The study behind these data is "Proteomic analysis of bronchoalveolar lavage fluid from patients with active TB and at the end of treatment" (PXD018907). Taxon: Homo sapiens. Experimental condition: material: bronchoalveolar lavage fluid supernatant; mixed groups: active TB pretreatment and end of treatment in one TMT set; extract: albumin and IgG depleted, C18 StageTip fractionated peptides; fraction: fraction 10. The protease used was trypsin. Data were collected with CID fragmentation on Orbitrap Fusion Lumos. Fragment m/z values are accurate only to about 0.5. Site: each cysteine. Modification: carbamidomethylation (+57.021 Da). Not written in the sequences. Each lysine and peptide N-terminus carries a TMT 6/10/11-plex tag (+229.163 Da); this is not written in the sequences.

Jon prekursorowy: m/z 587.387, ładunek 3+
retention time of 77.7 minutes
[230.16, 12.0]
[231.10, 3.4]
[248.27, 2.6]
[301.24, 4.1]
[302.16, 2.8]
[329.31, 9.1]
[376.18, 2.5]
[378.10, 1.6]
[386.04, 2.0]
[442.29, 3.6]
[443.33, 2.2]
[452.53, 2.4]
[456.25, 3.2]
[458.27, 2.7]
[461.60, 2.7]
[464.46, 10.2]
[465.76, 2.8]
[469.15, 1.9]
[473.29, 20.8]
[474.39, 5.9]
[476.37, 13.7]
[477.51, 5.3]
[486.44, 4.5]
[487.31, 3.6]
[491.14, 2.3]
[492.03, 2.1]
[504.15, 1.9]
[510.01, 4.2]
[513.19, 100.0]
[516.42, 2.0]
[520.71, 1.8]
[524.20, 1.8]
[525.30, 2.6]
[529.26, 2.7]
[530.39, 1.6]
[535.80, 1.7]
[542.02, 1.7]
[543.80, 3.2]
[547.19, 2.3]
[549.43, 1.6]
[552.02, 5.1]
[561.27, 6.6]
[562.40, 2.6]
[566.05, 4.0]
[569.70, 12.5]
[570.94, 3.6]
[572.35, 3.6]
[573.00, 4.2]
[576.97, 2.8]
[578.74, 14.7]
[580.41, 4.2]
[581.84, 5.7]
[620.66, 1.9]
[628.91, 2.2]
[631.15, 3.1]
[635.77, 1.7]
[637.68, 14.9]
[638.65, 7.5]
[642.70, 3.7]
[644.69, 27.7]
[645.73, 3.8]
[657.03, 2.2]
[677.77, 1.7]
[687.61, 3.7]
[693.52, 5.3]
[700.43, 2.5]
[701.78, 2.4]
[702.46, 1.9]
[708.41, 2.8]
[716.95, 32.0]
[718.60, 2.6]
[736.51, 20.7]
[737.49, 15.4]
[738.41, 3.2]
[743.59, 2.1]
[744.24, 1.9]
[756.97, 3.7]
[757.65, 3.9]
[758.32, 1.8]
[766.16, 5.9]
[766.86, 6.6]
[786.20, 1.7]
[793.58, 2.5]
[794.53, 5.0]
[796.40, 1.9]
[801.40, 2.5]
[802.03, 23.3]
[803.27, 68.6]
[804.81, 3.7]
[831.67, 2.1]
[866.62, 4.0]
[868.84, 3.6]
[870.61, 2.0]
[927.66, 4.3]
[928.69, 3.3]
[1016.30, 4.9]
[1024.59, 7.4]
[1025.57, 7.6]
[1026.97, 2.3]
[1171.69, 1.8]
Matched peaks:
| m/z | ion |
|---|---|
| 301.24 | a1 |
| 329.31 | b1 |
| 464.46 | y4(2+) |
| 473.29 | y2 |
| 474.39 | y2 isotope |
| 476.37 | b2 |
| 477.51 | b2 isotope |
| 513.19 | y5(2+) |
| 644.69 | b7(2+) |
| 716.95 | y8(2+) |
| 736.51 | b4 |
| 927.66 | y4 |
Peptide call: VFLFPPKPK
Estimated confidence: 0.90
Alternatives: VFIFPPKPK [0.10]
These differ only by I and L, which have the same mass.
Modified residues: only the fixed ones; Calculated monoisotopic mass: 1759.1369 Da; Explained intensity: 38%; Backbone bonds with an ion: 5 of 8; Cleavage: one end was not made by the enzyme